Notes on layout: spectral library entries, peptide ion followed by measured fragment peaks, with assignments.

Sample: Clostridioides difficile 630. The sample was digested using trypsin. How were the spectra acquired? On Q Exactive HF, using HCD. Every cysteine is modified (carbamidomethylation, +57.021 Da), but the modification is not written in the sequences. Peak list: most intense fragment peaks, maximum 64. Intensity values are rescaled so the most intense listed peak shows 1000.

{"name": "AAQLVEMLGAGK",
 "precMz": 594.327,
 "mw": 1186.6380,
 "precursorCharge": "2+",
 "mzs": [101.0716, 102.0554, 115.0872, 120.0811, 129.0662, 129.1024, 133.0863, 136.0757, 143.0819, 143.1181, 145.0860, 147.1127, 160.1075, 165.1026, 177.1122, 183.0762, 186.1240, 196.1455, 197.1280, 200.1034, 204.1351, 210.0131, 210.0378, 213.1601, 214.1551, 224.1397, 229.1179, 242.1496, 261.0895, 271.1402, 275.1720, 296.2003, 302.1573, 305.9825, 324.1918, 325.1912, 332.1929, 332.2321, 339.2031, 341.1808, 342.2026, 355.0698, 356.0711, 356.2258, 360.1594, 370.2117, 384.2244, 413.1862, 445.2777, 453.2355, 470.2658, 473.2450, 483.2927, 502.2365, 514.2843, 544.3044, 576.3188, 601.3019, 687.3555, 705.3611, 786.4160, 804.4298, 917.5118, 1028.5409],
 "intensities": [951, 33, 375, 179, 101, 158, 441, 45, 474, 34, 53, 45, 89, 37, 121, 42, 85, 40, 107, 161, 313, 96, 107, 50, 144, 35, 117, 89, 41, 809, 228, 36, 29, 29, 96, 41, 675, 54, 47, 78, 52, 33, 109, 38, 83, 31, 224, 29, 386, 34, 33, 29, 37, 35, 343, 92, 443, 88, 172, 872, 31, 1000, 607, 121],
 "annotation": ["immonium Q", "immonium E", "a2", "", "int GA", "y1-H2O", "", "", "b2", "", "", "y1", "", "", "", "", "y2-H2O", "", "", "int AQ", "y2", "", "", "int LV", "int QL-CO", "", "int VE", "int QL", "int EM", "b3", "y3", "", "", "", "int LVE-H2O", "", "y4", "", "", "", "int LVE", "", "", "", "int VEM", "", "b4", "", "y5", "", "", "int LVEM", "b5", "", "y10-H2O 2+", "", "y6", "", "y7-H2O", "y7", "y8-H2O", "y8", "y9", "y10-NH3"]}
Est. probability: 99%

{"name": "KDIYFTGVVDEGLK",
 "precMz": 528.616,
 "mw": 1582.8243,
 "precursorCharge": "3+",
 "mzs": [120.0812, 129.1027, 130.0867, 136.0760, 136.3126, 147.1129, 159.0768, 171.1488, 202.9887, 215.1027, 218.5753, 226.1194, 231.1124, 231.1496, 244.1298, 247.1432, 252.0646, 260.1989, 275.0424, 277.1535, 283.3168, 301.1526, 302.0995, 305.9863, 317.2183, 330.6816, 357.2153, 375.6948, 387.1877, 391.1985, 392.1838, 401.1655, 404.2074, 407.1950, 415.1808, 428.2531, 446.2629, 486.2558, 492.2751, 520.2795, 538.0715, 561.2879, 639.3527, 660.3558, 667.3456, 740.4108, 750.3812, 759.4186, 768.3896, 807.4076, 816.4424, 825.4115, 826.4260, 871.4948, 917.4912, 924.4896, 925.4721, 1086.4731, 1382.5193],
 "intensities": [697, 468, 61, 165, 27, 253, 44, 36, 32, 46, 26, 35, 61, 41, 172, 42, 32, 48, 36, 33, 28, 43, 252, 58, 252, 38, 45, 167, 30, 45, 51, 67, 35, 99, 39, 57, 468, 55, 27, 372, 33, 695, 39, 1000, 272, 37, 40, 68, 38, 68, 388, 288, 38, 47, 109, 46, 35, 34, 31],
 "annotation": ["immonium F", "y1-H2O", "y1-NH3", "immonium Y", "", "y1", "int TG", "", "", "int VD", "", "b2-H2O", "", "", "b2", "", "", "y2", "", "int IY", "", "", "int DEG", "", "y3", "y6 2+", "b3", "b6-H2O 2+", "", "", "int DIY", "int VDEG", "b7-H2O 2+", "", "int DEGL", "y4-H2O", "y4", "", "", "b4", "", "y5", "a5", "y6", "b5", "", "b6-H2O", "y7", "b6", "b7-H2O", "y8", "b7", "", "", "y9", "b8", "", "", ""]}
Est. probability: 99%

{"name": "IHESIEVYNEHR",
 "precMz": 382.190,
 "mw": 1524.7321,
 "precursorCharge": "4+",
 "mzs": [102.0556, 110.0719, 119.0494, 120.0815, 129.1027, 136.0760, 138.0918, 155.1177, 156.1024, 158.0924, 166.0615, 173.1284, 175.1193, 183.1133, 201.1237, 211.0743, 211.1094, 223.1554, 224.6195, 229.1193, 233.0929, 233.6244, 234.1248, 235.1448, 249.0983, 251.1507, 267.1090, 267.6548, 269.6218, 276.6617, 278.1106, 278.1363, 306.1203, 312.1785, 318.1197, 319.2137, 336.1303, 351.1545, 354.1429, 359.6673, 362.1824, 364.1248, 380.1932, 409.2006, 423.2105, 441.2217, 449.2154, 456.2060, 464.7181, 466.2408, 467.2256, 484.2531, 514.2393, 538.2344, 552.3152, 555.2639, 562.3015, 566.2302, 580.3082, 602.3537, 701.3019, 718.3270, 729.2996, 740.4053],
 "intensities": [190, 224, 38, 86, 55, 1000, 35, 42, 20, 34, 125, 22, 257, 299, 266, 52, 50, 59, 42, 37, 47, 120, 123, 104, 47, 406, 98, 78, 20, 64, 40, 53, 39, 343, 48, 20, 90, 98, 74, 244, 20, 35, 270, 56, 52, 183, 208, 22, 122, 40, 327, 38, 56, 77, 39, 456, 73, 85, 43, 36, 48, 425, 46, 19],
 "annotation": ["immonium E", "immonium H", "", "", "", "immonium Y", "", "", "", "y1-NH3", "", "int SI-CO", "y1", "int SI-H2O", "int SI", "", "int EV-H2O", "a2", "", "int EV", "", "", "", "", "int HE-H2O", "b2", "int HE", "", "y4-NH3 2+", "", "", "y4 2+", "", "y2", "", "", "int HES-H2O", "y5-NH3 2+", "int HES", "y5 2+", "b3-H2O", "", "b3", "y6 2+", "y3-H2O", "y3", "b4-H2O", "", "y7-H2O 2+", "", "b4", "", "", "y4-NH3", "a5", "y4", "b5-H2O", "", "b5", "", "y5-NH3", "y5", "", ""]}
Est. probability: 99%

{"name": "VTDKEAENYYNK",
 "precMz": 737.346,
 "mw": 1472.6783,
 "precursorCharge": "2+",
 "mzs": [129.1024, 130.0870, 136.0761, 147.1125, 173.1287, 194.5307, 210.4815, 226.1182, 244.1281, 245.0780, 248.1620, 261.1561, 290.0817, 305.9840, 316.1149, 319.1984, 408.2247, 419.1228, 424.2197, 448.2415, 495.2567, 563.2708, 587.2852, 591.2804, 644.3258, 694.3115, 704.1812, 719.3809, 720.2885, 728.3400, 831.4385, 833.4390, 887.4185, 901.4045, 1030.4449, 1091.3988, 1302.4836],
 "intensities": [473, 48, 265, 132, 53, 35, 223, 121, 86, 41, 188, 334, 41, 58, 50, 82, 45, 85, 188, 76, 209, 53, 39, 46, 47, 209, 57, 54, 199, 46, 1000, 182, 43, 149, 80, 46, 39],
 "annotation": ["y1-H2O", "y1-NH3", "immonium Y", "y1", "a2", "", "", "", "y2-NH3", "", "", "y2", "", "", "", "", "", "", "y3", "", "", "", "y4", "", "b6", "", "", "", "", "parent-H2O 2+", "", "", "b8", "y7", "y8", "", ""]}
Est. probability: 99%

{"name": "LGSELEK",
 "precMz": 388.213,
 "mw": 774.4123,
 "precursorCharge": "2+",
 "mzs": [102.0554, 110.0720, 120.0813, 127.0506, 129.1025, 130.0867, 136.0760, 141.0660, 143.1181, 145.0609, 147.1130, 155.1183, 158.0561, 171.1129, 175.1191, 189.0871, 197.1283, 199.1810, 200.1394, 215.1392, 217.0825, 225.1237, 227.1749, 229.0936, 240.1342, 242.6389, 243.1347, 256.0933, 258.1454, 260.1966, 272.1713, 274.1030, 274.1361, 274.6385, 276.1551, 285.0090, 303.1769, 305.9890, 317.2190, 330.1655, 353.2155, 355.0691, 359.1917, 366.7131, 367.1238, 369.1765, 375.2340, 386.2173, 400.2667, 403.1463, 483.2675, 484.2713, 488.2344, 498.2186, 500.2740, 516.2310, 518.2815, 547.2629, 548.2688, 605.3140, 618.3698, 626.3156, 644.3271, 662.3361],
 "intensities": [33, 15, 129, 60, 249, 160, 66, 15, 125, 48, 288, 44, 37, 143, 100, 17, 30, 149, 96, 46, 72, 17, 17, 13, 73, 44, 87, 136, 190, 31, 35, 150, 26, 88, 183, 68, 18, 18, 14, 41, 13, 137, 32, 34, 12, 47, 32, 14, 40, 17, 155, 204, 49, 52, 31, 43, 47, 126, 169, 244, 12, 16, 160, 1000],
 "annotation": ["immonium E", "", "", "int GS-H2O", "y1-H2O", "y1-NH3", "", "", "a2", "int GS", "y1", "", "", "b2", "", "int SE-CO", "", "", "", "int EL-CO", "int SE", "int EL-H2O", "", "", "b3-H2O", "", "int EL", "int GSE-H2O", "b3", "", "", "int GSE", "", "", "y2", "", "", "", "", "int SEL", "", "", "", "", "", "b4-H2O", "", "", "", "", "", "", "", "", "b5", "", "y4", "", "", "y5", "", "", "y6-H2O", "y6"]}
Est. probability: 95%